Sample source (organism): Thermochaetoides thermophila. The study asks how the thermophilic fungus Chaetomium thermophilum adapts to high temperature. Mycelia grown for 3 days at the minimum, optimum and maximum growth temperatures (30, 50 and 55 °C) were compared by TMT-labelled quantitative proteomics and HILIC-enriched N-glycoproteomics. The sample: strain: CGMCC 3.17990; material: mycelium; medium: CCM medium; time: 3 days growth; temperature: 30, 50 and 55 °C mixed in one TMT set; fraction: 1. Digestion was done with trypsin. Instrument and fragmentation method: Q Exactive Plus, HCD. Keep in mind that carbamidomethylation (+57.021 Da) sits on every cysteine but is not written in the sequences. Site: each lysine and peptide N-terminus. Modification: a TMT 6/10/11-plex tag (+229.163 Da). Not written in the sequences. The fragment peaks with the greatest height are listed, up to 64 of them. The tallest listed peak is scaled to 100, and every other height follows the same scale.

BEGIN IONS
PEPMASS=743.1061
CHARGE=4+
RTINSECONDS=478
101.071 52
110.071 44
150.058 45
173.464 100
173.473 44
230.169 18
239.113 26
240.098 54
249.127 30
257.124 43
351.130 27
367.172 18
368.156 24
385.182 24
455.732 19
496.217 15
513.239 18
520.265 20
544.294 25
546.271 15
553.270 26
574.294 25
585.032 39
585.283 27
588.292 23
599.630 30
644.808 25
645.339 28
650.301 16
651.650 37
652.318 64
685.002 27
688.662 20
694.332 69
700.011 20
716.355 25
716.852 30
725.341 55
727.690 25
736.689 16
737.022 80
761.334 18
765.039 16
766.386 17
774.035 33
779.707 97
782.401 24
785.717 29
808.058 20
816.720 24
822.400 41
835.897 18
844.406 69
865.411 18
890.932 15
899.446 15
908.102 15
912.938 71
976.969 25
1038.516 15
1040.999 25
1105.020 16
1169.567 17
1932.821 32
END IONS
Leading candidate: GQETHQQHQQQQHQQQQQQQVM
Certainty: 99%
Molecular formula: C117[13C]4H190N43[15N]O42S
Calculated monoisotopic mass: 2968.3910 Da
Mass error: +1.5 ppm
Bond coverage: 17 of 21
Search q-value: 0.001
From protein: alpha-1,2-Mannosidase (CTHT_0060640, G0SF33)
Location: 722-743
Observed mass: 2968.395 Da
Peak labels: y1 at 150.058 | y2 at 249.127 | b3 at 544.294 | b4 at 645.339 | b5 at 782.401 | b6 2+ at 455.732 | b7 at 1038.516 | b8 2+ at 588.292 | b9 2+ at 652.318 | b10 2+ at 716.355 | b12 2+ at 844.406 | b13 2+ at 912.938 | b14 2+ at 976.969 | b14 3+ at 651.650 | b15 2+ at 1040.999 | b15 3+ at 694.332 | b16 2+ at 1105.020 | b16 3+ at 737.022 | b17 3+ at 779.707 | b18 3+ at 822.400 | b12-NH3 2+ at 835.897 | int(TH) at 239.113 | int(QQ) at 257.124 | int(THQ) at 367.172 | int(ETH) at 368.156 | int(QQQ) at 385.182 | int(QETH) at 496.217 | int(QQQQ) at 513.239 | imm(Q) at 101.071 | imm(H) at 110.071 | tag ion at 230.169 | b10 2+ M+1 at 716.852